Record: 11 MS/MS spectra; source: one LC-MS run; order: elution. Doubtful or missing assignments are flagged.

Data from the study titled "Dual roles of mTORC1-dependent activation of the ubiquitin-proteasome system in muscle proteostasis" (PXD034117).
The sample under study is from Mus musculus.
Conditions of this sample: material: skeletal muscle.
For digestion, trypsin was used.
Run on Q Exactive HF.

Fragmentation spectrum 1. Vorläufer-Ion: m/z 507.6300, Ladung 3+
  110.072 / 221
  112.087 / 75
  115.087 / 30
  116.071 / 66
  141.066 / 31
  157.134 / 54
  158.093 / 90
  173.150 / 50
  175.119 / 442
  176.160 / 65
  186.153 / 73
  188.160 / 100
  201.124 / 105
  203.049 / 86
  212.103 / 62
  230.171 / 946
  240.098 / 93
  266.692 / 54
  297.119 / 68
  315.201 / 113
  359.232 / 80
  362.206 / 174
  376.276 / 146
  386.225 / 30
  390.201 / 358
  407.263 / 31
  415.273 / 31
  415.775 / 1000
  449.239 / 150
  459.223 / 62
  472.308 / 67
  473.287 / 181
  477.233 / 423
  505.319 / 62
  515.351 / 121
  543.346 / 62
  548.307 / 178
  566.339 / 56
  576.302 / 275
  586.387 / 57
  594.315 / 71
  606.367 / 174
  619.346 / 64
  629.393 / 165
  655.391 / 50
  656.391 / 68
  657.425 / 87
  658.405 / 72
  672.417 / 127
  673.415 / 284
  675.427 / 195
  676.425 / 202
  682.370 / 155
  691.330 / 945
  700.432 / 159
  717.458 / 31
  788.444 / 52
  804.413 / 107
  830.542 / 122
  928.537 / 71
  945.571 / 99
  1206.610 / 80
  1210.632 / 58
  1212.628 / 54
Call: (tmt)-C(cam)SVN(deam)LANK(tmt)R (very high, 99%)
Molecular formula: C58[13C]8H115N17[15N]2O19S; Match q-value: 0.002; Neutral mass: 1519.868 Da
Peak identities: y_1 = 175.119, y_2 2+ = 266.692, y_4 = 717.458, y_4 2+ = 359.232, y_5 = 830.542, y_5 2+ = 415.775, y_6 = 945.571, y_6 2+ = 473.287, y_8 2+ = 566.339, b_1 = 390.201, b_2 = 477.233, b_3 = 576.302, b_4 = 691.330, b_5 = 804.413, y_1-NH3 = 158.093, y_2-NH3 = 515.351, y_3-NH3 = 629.393, y_3-NH3 2+ = 315.201, y_4-NH3 = 700.432, y_5-NH3 2+ = 407.263, y_6-NH3 = 928.537, b_2-H2O = 459.223, a_1 = 362.206, a_2 = 449.239, a_3 = 548.307, int. NK(tmt) = 472.308, int. ANK(tmt) = 543.346, imm R-NH3 = 112.087, cleaved tag = 230.171

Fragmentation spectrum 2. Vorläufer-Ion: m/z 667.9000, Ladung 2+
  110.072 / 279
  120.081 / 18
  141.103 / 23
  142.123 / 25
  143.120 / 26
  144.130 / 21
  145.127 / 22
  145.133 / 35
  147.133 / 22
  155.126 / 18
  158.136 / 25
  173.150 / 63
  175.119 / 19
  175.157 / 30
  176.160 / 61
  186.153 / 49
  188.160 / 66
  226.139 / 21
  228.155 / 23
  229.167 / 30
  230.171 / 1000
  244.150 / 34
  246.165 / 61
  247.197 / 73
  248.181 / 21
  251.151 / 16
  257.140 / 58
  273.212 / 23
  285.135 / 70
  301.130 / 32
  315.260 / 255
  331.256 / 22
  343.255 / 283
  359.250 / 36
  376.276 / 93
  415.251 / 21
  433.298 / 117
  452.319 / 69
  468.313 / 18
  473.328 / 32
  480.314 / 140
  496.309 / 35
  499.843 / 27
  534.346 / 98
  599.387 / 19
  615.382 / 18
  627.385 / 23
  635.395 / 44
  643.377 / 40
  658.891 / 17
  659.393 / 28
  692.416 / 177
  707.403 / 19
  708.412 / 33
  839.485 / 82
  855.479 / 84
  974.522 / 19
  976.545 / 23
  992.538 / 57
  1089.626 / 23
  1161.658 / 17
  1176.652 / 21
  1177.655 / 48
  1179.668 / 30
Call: (tmt)-IH(ox)FGTTGK(tmt) (moderate, 70%)
Neutral mass: 1333.785 Da
Peak identities: y_1 = 376.276, y_2 = 433.298, y_3 = 534.346, y_4 = 635.395, y_5 = 692.416, y_6 = 839.485, y_7 = 992.538, b_1 = 343.255, b_2 = 496.309, b_3 = 643.377, y_1-NH3 = 359.250, y_7-H2O = 974.522, a_1 = 315.260, a_2 = 468.313, a_3 = 615.382, precursor-H2O 2+ = 658.891, imm H = 110.072, imm F = 120.081, cleaved tag = 230.171

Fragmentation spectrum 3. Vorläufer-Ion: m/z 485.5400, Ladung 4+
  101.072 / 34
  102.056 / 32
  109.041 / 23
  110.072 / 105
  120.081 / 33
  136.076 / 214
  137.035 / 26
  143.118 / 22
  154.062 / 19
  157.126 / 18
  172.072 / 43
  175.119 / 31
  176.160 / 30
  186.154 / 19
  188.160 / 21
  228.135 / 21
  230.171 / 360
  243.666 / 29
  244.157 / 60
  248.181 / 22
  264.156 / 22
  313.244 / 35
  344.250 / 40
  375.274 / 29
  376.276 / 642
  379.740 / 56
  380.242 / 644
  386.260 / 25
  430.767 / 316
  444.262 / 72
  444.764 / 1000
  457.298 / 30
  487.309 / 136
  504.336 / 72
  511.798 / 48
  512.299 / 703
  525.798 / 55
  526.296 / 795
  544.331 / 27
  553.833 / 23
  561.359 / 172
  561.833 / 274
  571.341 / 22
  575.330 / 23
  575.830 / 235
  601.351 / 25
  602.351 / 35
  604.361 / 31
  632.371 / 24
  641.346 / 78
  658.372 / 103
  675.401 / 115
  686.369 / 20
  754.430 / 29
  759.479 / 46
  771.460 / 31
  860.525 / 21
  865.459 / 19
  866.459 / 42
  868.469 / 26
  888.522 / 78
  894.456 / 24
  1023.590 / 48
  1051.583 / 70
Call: (tmt)-K(tmt)GDEYVINGQK(tmt) isolated at M+1 (very high, 99%)
Molecular formula: C78[13C]12H147N18[15N]3O25; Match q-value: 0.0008; Neutral mass: 1938.131 Da (M+1 peak)
Peak identities: y_1 = 376.276, y_2 = 504.336, y_3 = 561.359, y_4 = 675.401, b_3 = 759.479, b_3 2+ = 380.242, b_4 = 888.522, b_4 2+ = 444.764, b_5 = 1051.583, b_5 2+ = 526.296, b_6 2+ = 575.830, b_7 2+ = 632.371, y_2-NH3 = 487.309, y_2-NH3 2+ = 244.157, y_3-NH3 = 544.331, y_4-NH3 = 658.372, y_5-NH3 = 771.460, a_4 = 860.525, a_5 = 1023.590, int. NG = 172.072, int. IN = 228.135, imm Q = 101.072, imm E = 102.056, imm Y = 136.076, cleaved tag = 230.171

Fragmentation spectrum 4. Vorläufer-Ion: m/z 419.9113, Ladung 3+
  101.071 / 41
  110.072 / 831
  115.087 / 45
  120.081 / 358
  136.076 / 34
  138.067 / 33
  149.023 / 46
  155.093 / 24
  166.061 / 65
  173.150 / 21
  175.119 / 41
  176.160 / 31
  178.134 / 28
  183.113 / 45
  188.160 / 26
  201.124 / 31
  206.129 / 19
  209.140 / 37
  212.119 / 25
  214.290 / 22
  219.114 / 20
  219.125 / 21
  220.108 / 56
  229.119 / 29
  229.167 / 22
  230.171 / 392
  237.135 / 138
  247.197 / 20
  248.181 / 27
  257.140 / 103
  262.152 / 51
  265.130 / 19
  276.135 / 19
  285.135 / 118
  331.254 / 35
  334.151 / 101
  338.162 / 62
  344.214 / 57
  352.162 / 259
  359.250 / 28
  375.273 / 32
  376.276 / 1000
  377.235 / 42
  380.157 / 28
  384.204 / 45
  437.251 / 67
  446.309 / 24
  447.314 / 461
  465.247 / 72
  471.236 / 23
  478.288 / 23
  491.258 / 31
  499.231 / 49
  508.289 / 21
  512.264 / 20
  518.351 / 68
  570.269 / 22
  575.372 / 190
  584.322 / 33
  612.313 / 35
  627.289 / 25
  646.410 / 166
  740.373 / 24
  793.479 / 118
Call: LDVHFAGAAK(tmt) (very high, 99%)
Molecular formula: C55[13C]4H93N14[15N]O15; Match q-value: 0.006; Neutral mass: 1256.712 Da
Peak identities: y_1 = 376.276, y_2 = 447.314, y_3 = 518.351, y_4 = 575.372, y_5 = 646.410, y_6 = 793.479, b_2 = 229.119, b_4 = 465.247, b_5 = 612.313, b_7 = 740.373, y_1-NH3 = 359.250, a_2 = 201.124, a_4 = 437.251, a_5 = 584.322, int. VH-CO = 209.140, int. FA = 219.114, int. VH = 237.135, int. HF-CO = 257.140, int. FAG = 276.135, int. HF = 285.135, int. DVH = 352.162, int. VHF = 384.204, int. DVHF = 499.231, imm H = 110.072, imm F = 120.081, cleaved tag = 230.171

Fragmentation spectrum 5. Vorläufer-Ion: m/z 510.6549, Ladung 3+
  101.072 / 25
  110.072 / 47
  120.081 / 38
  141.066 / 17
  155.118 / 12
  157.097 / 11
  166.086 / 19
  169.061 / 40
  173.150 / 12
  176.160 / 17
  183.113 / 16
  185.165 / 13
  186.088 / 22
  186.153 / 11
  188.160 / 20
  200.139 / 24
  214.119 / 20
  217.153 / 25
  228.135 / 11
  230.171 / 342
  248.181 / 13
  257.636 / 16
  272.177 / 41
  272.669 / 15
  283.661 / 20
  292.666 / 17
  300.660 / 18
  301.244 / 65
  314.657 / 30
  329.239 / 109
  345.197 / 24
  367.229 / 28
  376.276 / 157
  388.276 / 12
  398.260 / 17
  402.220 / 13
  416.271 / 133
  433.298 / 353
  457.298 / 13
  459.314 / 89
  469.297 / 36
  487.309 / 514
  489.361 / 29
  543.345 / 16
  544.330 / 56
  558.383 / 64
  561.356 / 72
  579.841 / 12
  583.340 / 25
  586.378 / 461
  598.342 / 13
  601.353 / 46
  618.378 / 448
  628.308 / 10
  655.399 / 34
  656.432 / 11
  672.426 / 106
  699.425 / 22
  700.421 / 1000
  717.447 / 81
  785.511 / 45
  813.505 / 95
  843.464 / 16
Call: (tmt)-VSAVNIVGQGK(tmt) (very high, 99%)
Molecular formula: C62[13C]8H122N16[15N]2O19; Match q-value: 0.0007; Neutral mass: 1528.943 Da
Peak identities: y_1 = 376.276, y_2 = 433.298, y_2 2+ = 217.153, y_3 = 561.356, y_4 = 618.378, y_5 = 717.447, b_1 = 329.239, b_2 = 416.271, b_3 = 487.309, b_4 = 586.378, b_5 = 700.421, b_6 = 813.505, y_3-H2O = 543.345, y_3-NH3 = 544.330, y_3-NH3 2+ = 272.669, b_2-H2O = 398.260, b_3-H2O = 469.297, a_1 = 301.244, a_2 = 388.276, a_3 = 459.314, a_4 = 558.383, a_5 = 672.426, a_6 = 785.511, int. VG = 157.097, int. GQ = 186.088, int. NI-CO = 200.139, int. VN = 214.119, int. NI = 228.135, imm Q = 101.072, cleaved tag = 230.171

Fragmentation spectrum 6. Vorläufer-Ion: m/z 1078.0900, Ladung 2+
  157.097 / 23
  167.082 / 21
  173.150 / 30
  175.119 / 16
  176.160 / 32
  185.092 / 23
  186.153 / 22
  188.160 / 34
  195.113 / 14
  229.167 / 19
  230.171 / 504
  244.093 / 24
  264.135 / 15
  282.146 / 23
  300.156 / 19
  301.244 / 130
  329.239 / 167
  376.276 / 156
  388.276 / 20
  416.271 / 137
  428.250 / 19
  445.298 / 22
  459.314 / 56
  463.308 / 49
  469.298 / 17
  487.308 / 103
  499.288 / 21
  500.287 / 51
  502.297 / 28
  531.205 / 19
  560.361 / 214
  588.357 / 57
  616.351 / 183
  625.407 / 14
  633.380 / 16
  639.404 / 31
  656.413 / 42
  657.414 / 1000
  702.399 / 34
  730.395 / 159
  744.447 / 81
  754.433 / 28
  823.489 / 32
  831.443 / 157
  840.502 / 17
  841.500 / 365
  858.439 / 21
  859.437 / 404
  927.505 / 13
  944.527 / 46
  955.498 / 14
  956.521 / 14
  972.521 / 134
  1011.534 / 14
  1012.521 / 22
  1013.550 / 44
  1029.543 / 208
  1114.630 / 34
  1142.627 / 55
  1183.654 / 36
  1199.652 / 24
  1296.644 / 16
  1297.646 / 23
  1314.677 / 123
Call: (tmt)-VSAENEIGIGDPSPPSK(tmt) (very high, 99%)
Molecular formula: C88[13C]8H157N21[15N]2O32; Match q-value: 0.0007; Neutral mass: 2154.165 Da
Peak identities: y_1 = 376.276, y_2 = 463.308, y_3 = 560.361, y_4 = 657.414, y_5 = 744.447, y_6 = 841.500, y_7 = 956.521, y_8 = 1013.550, y_10 = 1183.654, b_1 = 329.239, b_2 = 416.271, b_3 = 487.308, b_4 = 616.351, b_5 = 730.395, b_6 = 859.437, b_7 = 972.521, b_8 = 1029.543, b_9 = 1142.627, b_10 = 1199.652, b_11 = 1314.677, y_2-H2O = 445.298, y_4-H2O = 639.404, y_6-H2O = 823.489, b_3-H2O = 469.298, b_7-NH3 = 955.498, b_8-H2O = 1011.534, b_8-NH3 = 1012.521, b_11-NH3 = 1297.646, a_1 = 301.244, a_2 = 388.276, a_3 = 459.314, a_4 = 588.357, a_5 = 702.399, a_6 = 831.443, a_7 = 944.527, a_9 = 1114.630, int. PS-CO = 157.097, int. PS-H2O = 167.082, int. PS = 185.092, int. PP = 195.113, int. EN = 244.093, int. PSP-H2O = 264.135, int. PSP = 282.146, int. EIG = 300.156, cleaved tag = 230.171

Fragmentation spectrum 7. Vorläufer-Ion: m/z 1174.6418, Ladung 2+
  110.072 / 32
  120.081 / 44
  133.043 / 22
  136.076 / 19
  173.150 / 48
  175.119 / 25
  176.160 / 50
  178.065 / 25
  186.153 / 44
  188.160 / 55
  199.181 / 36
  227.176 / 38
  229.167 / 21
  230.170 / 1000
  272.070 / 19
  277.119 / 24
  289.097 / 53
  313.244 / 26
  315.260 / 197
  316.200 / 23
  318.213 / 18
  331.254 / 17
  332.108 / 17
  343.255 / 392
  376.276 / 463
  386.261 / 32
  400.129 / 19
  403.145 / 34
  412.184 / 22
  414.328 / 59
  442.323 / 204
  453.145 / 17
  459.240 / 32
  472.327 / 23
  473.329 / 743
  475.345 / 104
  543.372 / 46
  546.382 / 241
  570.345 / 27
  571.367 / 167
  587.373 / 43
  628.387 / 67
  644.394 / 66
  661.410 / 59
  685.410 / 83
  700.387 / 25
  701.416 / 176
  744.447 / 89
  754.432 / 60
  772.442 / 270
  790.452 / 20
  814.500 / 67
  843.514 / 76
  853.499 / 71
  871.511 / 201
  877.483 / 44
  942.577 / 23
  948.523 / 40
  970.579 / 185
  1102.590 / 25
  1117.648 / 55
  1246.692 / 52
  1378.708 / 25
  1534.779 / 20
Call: (tmt)-LVEGGSVVFEC(cam)QIGGNPK(tmt) (very high, 99%)
Molecular formula: C98[13C]8H172N24[15N]2O31S; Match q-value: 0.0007; Neutral mass: 2347.269 Da
Peak identities: y_1 = 376.276, y_2 = 473.329, y_3 = 587.373, y_4 = 644.394, y_5 = 701.416, y_6 = 814.500, y_8 = 1102.590, y_10 = 1378.708, b_1 = 343.255, b_2 = 442.323, b_3 = 571.367, b_4 = 628.387, b_5 = 685.410, b_6 = 772.442, b_7 = 871.511, b_8 = 970.579, b_9 = 1117.648, b_10 = 1246.692, b_12 = 1534.779, y_3-NH3 = 570.345, b_6-H2O = 754.432, b_7-H2O = 853.499, a_1 = 315.260, a_2 = 414.328, a_3 = 543.372, a_6 = 744.447, a_7 = 843.514, int. FE = 277.119, int. C(cam)Q = 289.097, imm F = 120.081, imm C(cam) = 133.043, cleaved tag = 230.170

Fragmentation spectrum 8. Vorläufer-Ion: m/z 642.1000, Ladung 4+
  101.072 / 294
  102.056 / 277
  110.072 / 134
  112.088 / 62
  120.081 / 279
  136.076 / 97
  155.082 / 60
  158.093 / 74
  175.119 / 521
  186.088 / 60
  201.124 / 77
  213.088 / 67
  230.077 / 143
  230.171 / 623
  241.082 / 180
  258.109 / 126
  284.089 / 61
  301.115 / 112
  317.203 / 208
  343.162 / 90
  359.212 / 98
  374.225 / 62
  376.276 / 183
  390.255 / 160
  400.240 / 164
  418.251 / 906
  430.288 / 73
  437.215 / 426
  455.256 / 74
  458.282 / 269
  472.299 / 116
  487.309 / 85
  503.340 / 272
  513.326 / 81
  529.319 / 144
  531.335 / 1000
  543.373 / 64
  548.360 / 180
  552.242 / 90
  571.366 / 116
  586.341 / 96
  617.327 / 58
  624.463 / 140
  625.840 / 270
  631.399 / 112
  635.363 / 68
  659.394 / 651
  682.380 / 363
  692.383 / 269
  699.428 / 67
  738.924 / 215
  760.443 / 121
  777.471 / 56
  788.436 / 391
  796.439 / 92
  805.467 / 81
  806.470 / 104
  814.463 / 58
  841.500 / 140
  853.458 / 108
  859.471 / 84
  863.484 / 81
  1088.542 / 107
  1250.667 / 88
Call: (tmt)-STLQEANDILNNLK(tmt)DFDR isolated at M+1 (very high, 99%)
Molecular formula: C105[13C]8H184N28[15N]2O37; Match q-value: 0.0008; Neutral mass: 2564.371 Da (M+1 peak)
Peak identities: y_1 = 175.119, y_3 = 437.215, y_4 = 552.242, y_5 2+ = 455.256, y_8 = 1250.667, y_8 2+ = 625.840, y_9 2+ = 682.380, y_10 2+ = 738.924, y_11 2+ = 796.439, y_12 2+ = 853.458, b_1 = 317.203, b_2 = 418.251, b_3 = 531.335, b_4 = 659.394, b_5 = 788.436, b_6 = 859.471, b_8 = 1088.542, y_1-NH3 = 158.093, y_8-NH3 2+ = 617.327, b_2-H2O = 400.240, b_3-H2O = 513.326, a_2 = 390.255, a_3 = 503.340, a_4 = 631.399, a_5 = 760.443, int. AN = 186.088, int. ND = 230.077, int. QE = 258.109, int. AND = 301.115, int. NDI = 343.162, imm Q = 101.072, imm E = 102.056, imm R-NH3 = 112.088, imm F = 120.081, cleaved tag = 230.171

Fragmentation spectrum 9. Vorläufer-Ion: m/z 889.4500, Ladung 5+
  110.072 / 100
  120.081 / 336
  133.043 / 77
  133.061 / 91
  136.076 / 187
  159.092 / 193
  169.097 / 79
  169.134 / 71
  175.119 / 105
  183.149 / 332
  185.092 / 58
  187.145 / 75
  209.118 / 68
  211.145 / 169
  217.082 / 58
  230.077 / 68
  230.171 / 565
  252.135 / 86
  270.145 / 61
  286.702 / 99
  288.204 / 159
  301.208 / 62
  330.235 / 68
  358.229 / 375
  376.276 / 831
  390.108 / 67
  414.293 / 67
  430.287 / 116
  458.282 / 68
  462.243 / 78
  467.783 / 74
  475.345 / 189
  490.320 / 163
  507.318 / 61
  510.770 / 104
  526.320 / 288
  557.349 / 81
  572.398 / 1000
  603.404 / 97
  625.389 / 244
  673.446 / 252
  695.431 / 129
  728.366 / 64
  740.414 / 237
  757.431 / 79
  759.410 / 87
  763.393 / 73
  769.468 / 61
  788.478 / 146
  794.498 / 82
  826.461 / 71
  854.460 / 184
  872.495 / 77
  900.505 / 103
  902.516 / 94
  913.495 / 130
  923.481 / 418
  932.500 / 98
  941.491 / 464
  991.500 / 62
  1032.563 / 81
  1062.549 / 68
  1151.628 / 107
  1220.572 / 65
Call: (tmt)-QPAVDGGSPILGYFIDK(tmt)C(cam)EVGTDTWSQC(cam)NDTPVK(tmt) isolated at M+1 (low, 50%) / (tmt)-QPAVDGGSPILGYFIDK(tmt)C(cam)EVGTDTWSQ(deam)C(cam)NDTPVK(tmt) (low, 40%)
Neutral mass: 4442.214 Da (M+1 peak)
Peak identities for the leading candidate: y_1 = 376.276, y_2 = 475.345, y_3 = 572.398, y_3 2+ = 286.702, y_4 = 673.446, y_5 = 788.478, y_6 = 902.516, y_7 = 1062.549, b_1 = 358.229, b_3 = 526.320, b_4 = 625.389, b_5 = 740.414, b_7 = 854.460, b_8 = 941.491, b_10 = 1151.628, b_8-H2O = 923.481, a_1 = 330.235, a_7 = 826.461, a_8 = 913.495, int. PA = 169.097, int. PI-CO = 183.149, int. SP = 185.092, int. PI = 211.145, int. TD = 217.082, int. ND = 230.077, int. C(cam)ND = 390.108, imm F = 120.081, imm C(cam) = 133.043, imm Y = 136.076, imm W = 159.092, cleaved tag = 230.171

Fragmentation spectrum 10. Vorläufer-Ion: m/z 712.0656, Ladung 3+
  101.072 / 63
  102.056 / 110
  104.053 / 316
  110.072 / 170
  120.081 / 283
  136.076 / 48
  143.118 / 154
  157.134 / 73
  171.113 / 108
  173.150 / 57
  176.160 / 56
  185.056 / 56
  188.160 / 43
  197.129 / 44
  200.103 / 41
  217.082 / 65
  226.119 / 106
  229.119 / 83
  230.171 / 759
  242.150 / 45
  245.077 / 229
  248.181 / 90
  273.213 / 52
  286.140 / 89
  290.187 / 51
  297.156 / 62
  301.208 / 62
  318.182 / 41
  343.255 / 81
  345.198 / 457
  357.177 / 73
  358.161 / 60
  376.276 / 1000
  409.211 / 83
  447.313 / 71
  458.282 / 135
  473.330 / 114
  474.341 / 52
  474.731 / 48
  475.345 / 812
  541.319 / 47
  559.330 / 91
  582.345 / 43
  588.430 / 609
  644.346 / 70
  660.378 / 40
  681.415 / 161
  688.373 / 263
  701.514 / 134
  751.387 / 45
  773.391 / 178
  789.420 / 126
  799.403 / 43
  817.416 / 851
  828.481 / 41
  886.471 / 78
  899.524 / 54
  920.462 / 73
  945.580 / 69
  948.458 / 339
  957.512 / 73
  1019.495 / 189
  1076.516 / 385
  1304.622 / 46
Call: (tmt)-N(deam)LTEEMAGLDEIIVK(tmt) (very high, 99%)
Molecular formula: C88[13C]8H162N18[15N]2O31S; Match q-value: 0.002; Neutral mass: 2133.175 Da
Peak identities: y_1 = 376.276, y_2 = 475.345, y_3 = 588.430, y_4 = 701.514, y_6 = 945.580, b_1 = 345.198, b_2 = 458.282, b_3 = 559.330, b_4 = 688.373, b_5 = 817.416, b_6 = 948.458, b_7 = 1019.495, b_8 = 1076.516, b_10 = 1304.622, b_3-H2O = 541.319, b_5-H2O = 799.403, a_4 = 660.378, a_5 = 789.420, a_6 = 920.462, int. GL-CO = 143.118, int. GL = 171.113, int. DE-CO = 217.082, int. LD = 229.119, int. AGL = 242.150, int. DE = 245.077, int. GLD = 286.140, int. AGLD = 357.177, int. LDE = 358.161, imm E = 102.056, imm M = 104.053, cleaved tag = 230.171

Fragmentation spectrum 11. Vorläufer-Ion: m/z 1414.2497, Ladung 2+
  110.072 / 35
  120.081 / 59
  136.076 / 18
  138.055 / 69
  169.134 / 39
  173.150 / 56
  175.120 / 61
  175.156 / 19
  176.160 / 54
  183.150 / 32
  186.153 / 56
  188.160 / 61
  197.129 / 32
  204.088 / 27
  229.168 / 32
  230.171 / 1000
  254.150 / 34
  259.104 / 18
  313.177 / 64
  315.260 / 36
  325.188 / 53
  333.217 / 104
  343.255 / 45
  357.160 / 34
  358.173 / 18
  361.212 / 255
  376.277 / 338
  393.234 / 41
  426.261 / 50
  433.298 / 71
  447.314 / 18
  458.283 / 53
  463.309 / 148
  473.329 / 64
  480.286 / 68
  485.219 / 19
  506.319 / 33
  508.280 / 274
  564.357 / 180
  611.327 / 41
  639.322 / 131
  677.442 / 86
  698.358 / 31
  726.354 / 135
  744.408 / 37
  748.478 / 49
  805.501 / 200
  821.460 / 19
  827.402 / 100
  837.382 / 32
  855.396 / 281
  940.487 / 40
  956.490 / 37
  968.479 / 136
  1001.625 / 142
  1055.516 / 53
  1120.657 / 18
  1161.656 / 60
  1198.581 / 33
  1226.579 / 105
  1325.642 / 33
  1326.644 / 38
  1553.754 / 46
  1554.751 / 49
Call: (tmt)-MFMSELSGNVIDIC(cam)PVGALTSK(tmt) (very high, 99%)
Molecular formula: C118[13C]8H209N27[15N]2O37S3; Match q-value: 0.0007; Neutral mass: 2826.485 Da
Peak identities: y_1 = 376.277, y_2 = 463.309, y_3 = 564.357, y_4 = 677.442, y_5 = 748.478, y_6 = 805.501, y_8 = 1001.625, y_9 = 1161.656, b_1 = 361.212, b_2 = 508.280, b_3 = 639.322, b_4 = 726.354, b_5 = 855.396, b_6 = 968.479, b_7 = 1055.516, b_9 = 1226.579, b_10 = 1325.642, b_12 = 1553.754, b_5-H2O = 837.382, a_1 = 333.217, a_2 = 480.286, a_3 = 611.327, a_4 = 698.358, a_5 = 827.402, a_6 = 940.487, a_9 = 1198.581, int. PV-CO = 169.134, int. PV = 197.129, int. PVG = 254.150, int. SGN = 259.104, int. PVGA = 325.188, int. C(cam)PV = 357.160, int. SGNV = 358.173, imm F = 120.081, cleaved tag = 230.171, b_10 isotope = 1326.644, b_12 isotope = 1554.751